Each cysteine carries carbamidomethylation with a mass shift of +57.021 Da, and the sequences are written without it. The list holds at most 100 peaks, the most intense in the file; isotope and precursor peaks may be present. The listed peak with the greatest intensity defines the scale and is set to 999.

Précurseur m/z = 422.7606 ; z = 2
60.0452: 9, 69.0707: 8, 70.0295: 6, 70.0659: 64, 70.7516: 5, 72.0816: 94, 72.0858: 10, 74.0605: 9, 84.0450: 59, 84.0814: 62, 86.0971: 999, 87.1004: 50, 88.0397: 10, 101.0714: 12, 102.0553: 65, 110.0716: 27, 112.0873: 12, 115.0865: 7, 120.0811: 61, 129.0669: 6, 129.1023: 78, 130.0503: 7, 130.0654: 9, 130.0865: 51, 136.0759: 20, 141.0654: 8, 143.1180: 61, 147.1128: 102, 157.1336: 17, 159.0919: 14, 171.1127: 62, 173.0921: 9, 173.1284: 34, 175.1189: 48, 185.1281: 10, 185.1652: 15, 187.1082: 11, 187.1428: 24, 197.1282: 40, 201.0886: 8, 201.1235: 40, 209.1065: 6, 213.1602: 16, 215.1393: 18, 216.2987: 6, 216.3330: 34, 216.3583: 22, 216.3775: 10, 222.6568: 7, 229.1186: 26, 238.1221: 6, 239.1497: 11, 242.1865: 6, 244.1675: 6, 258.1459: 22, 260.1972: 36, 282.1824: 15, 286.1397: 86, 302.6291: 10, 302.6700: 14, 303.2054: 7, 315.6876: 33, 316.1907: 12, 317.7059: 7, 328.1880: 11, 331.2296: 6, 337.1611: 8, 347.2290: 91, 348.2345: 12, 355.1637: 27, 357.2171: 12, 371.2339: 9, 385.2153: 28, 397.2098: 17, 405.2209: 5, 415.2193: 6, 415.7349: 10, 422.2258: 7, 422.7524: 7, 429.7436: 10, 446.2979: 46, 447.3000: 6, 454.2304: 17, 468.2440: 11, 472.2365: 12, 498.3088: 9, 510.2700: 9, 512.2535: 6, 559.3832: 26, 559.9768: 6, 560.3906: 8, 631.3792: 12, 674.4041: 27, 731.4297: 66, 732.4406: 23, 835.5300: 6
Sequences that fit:
#1 LGDIVSIK (confidence 0.99)
Monoisotopic mass: 843.5066 Da
Error: +0.1 ppm
Explained intensity: 68%
Bonds covered: 7 of 7
Protein's organism: Echinococcus multilocularis
Measured neutral mass: 843.507 Da
Peak assignments:
- imm S, 60.0452
- imm V, 72.0816
- imm K-17, 84.0814
- imm L/I, 86.0971
- imm L/I iso1, 87.1004
- imm D, 88.0397
- y1-18, 129.1023
- y1-17, 130.0865
- a2, 143.1180
- y1, 147.1128
- b2, 171.1127
- int. SI-28, 173.1284
- int. IV-28, 185.1652
- int. VS, 187.1082
- int. SI, 201.1235
- int. IV, 213.1602
- y4-17^2+, 215.1393
- int. DI, 229.1186
- y2-18, 242.1865
- a3, 258.1459
- y2, 260.1972
- b3, 286.1397
- int. DIV, 328.1880
- y3, 347.2290
- y3 iso1, 348.2345
- y7-18^2+, 357.2171
- int. DIVS, 415.2193
- y4, 446.2979
- y4 iso1, 447.3000
- y5, 559.3832
- y5 iso1, 560.3906
- y6, 674.4041
- y7, 731.4297

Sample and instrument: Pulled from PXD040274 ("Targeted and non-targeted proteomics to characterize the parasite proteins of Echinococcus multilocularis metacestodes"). The sample derives from Echinococcus multilocularis. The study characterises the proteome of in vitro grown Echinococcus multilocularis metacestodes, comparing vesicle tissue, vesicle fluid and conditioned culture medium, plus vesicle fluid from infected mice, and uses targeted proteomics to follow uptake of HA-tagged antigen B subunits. Experimental condition: material: metacestode vesicle tissue; method: nanoLC C18, Q Exactive, data-dependent label-free. The proteins underwent trypsin digestion. These are HCD spectra.